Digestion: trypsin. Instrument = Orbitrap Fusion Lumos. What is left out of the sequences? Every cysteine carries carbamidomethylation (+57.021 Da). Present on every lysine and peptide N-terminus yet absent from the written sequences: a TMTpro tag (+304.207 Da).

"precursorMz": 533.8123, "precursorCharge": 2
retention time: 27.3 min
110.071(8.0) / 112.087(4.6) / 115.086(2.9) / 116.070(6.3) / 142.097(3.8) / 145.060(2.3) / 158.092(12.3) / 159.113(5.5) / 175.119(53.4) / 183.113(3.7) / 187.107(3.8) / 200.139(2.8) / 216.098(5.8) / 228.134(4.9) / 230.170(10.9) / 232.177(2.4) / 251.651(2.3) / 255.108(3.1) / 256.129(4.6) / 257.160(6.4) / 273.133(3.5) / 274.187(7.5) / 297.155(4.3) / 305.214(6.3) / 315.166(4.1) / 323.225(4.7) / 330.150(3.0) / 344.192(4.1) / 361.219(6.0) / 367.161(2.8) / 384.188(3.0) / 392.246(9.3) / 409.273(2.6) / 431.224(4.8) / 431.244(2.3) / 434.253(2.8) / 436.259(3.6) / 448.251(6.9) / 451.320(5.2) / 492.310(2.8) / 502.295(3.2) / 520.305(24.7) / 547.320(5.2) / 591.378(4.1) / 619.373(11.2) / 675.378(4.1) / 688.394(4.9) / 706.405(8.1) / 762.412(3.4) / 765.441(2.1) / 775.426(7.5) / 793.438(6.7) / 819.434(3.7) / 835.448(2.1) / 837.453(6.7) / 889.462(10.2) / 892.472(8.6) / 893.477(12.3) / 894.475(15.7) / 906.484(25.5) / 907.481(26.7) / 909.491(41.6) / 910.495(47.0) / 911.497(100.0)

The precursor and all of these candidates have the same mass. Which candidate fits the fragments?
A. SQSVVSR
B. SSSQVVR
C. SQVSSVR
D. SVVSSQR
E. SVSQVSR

C, peptide SQVSSVR. Matched ions (b and y): 7 for A, 5 for B, 11 for C, 3 for D and 5 for E.

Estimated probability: 99%
Peak assignments: y1 175.119 | y2 274.187 | y3 361.219 | y4 448.251 | y5 547.320 | y6 675.378 | b1 392.246 | b2 520.305 | b3 619.373 | b4 706.405 | b5 793.438 | y1-NH3 158.092 | y2-NH3 257.160 | y3-NH3 344.192 | y4-NH3 431.224 | b2-H2O 502.295 | b4-H2O 688.394 | b5-H2O 775.426 | a2 492.310 | a3 591.378 | a5 765.441 | int(QVS-H2O) 297.155 | int(QVS) 315.166 | imm(R-NH3) 112.087 | intact tag 305.214